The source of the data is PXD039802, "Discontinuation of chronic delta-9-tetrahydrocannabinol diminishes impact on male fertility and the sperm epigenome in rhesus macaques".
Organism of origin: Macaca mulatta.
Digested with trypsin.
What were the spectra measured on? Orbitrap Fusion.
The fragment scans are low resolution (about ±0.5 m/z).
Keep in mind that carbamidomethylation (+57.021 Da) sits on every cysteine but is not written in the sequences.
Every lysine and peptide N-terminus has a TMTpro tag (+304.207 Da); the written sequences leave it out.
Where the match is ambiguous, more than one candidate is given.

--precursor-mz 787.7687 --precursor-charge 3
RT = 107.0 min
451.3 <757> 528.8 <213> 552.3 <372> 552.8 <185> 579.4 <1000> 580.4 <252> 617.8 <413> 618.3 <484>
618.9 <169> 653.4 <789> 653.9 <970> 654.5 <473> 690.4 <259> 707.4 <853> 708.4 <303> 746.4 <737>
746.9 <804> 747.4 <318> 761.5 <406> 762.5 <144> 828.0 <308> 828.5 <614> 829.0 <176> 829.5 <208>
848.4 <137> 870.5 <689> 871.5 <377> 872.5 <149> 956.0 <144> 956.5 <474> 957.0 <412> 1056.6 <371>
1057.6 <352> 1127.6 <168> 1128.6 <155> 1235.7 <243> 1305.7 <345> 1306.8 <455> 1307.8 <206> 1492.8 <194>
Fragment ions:
579.4: y2+
707.4: y3+
653.4: b10++
451.3: y1+
746.4: b11++
870.5: y4+
618.3: b9++
956.5: b14++
761.5: b5+
871.5: y4+ isotope
552.3: b8-H2O++
1056.6: y5+
1305.7: b10+
828.0: b12++
708.4: y3+ isotope
690.4: y3-NH3+
580.4: y2+ isotope
528.8: y5++
1127.6: y6+
762.5: b5+ isotope
848.4: b6+
Interpretation: ASQGISSWLAWYQQK (99%)
Formula: C97[13C]14H167N23[15N]4O29 | Calculated monoisotopic mass: 2360.2774 Da | Mass error: +2.9 ppm | Intensity explained: 59%